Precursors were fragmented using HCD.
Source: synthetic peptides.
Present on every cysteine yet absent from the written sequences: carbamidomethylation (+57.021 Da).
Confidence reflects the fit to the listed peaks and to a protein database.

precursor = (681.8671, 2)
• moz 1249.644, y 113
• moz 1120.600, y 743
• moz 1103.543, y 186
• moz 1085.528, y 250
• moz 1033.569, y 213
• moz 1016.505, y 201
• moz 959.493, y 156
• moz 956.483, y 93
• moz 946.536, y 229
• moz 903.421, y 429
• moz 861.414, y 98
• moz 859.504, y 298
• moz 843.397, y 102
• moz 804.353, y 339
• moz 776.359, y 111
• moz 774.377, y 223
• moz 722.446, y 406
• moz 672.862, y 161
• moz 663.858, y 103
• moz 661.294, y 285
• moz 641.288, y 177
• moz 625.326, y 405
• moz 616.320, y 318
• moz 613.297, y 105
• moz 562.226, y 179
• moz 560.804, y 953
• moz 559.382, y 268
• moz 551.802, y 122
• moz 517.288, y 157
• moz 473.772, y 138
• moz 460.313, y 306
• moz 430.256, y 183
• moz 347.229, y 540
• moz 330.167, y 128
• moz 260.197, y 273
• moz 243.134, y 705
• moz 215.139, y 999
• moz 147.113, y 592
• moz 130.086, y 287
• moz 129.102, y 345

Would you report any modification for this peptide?
No, there is none to report.

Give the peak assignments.
147.113 (y1), 260.197 (y2), 347.229 (y3), 460.313 (y4), 559.382 (y5), 722.446 (y6), 859.504 (y7), 430.256 (y7++), 946.536 (y8), 473.772 (y8++), 1033.569 (y9), 517.288 (y9++), 1120.600 (y10), 560.804 (y10++), 1249.644 (y11), 625.326 (y11++), 243.134 (b2), 330.167 (b3), 641.288 (b6), 804.353 (b7), 903.421 (b8), 1016.505 (b9), 1103.543 (b10), 129.102 (y1-H2O), 130.086 (y1-NH3), 551.802 (y10-H2O++), 616.320 (y11-H2O++), 1085.528 (b10-H2O), 215.139 (a2), 613.297 (a6), 776.359 (a7), 672.862 (prec-H2O++)

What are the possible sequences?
{"LESSSHYVISLK": "confident, 99%"}

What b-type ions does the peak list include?
b2, b3, b6, b7, b8, b9 and b10.

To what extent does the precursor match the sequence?
By calculation the m/z is 681.8668, which means an error of +0.4 ppm.

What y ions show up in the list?
y1, y2, y3, y4, y5, y6, y7, y8, y9, y10 and y11.